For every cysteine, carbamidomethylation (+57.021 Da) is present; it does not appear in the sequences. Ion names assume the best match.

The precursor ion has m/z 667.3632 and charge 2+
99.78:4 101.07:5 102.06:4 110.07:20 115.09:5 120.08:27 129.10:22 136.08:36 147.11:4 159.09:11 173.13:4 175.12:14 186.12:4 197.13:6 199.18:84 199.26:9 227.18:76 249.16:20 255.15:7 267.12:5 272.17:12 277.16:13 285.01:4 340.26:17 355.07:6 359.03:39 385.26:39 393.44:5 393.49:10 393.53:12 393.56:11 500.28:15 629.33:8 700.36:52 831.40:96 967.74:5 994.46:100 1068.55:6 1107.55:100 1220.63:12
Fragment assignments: 102.06 = Imm-E | 136.08 = Imm-Y | 175.12 = y1 | 199.18 = a2 | 227.18 = b2 | 249.16 = internal LY-CO | 255.15 = y2-NH3 | 272.17 = y2 | 277.16 = internal LY | 340.26 = b3 | 385.26 = y3 | 500.28 = y4 | 629.33 = y5 | 700.36 = y6 | 831.40 = y7 | 994.46 = y8 | 1107.55 = y9 | 1220.63 = y10
Candidate: ILLYMAEDLPR - almost certain
Elemental formula: C61H100N14O17S; Calculated monoisotopic mass: 1332.7112 Da; Precursor error: +0.5 ppm; Cleavages seen: 10 of 10; Neutral mass: 1332.712 Da; Order taken from the database: none

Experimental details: The biological material was derived from Schistosoma mansoni. Sample details: material: esophageal fragment; time: adult, 45 days after mouse infection. Protein digestion was performed with trypsin.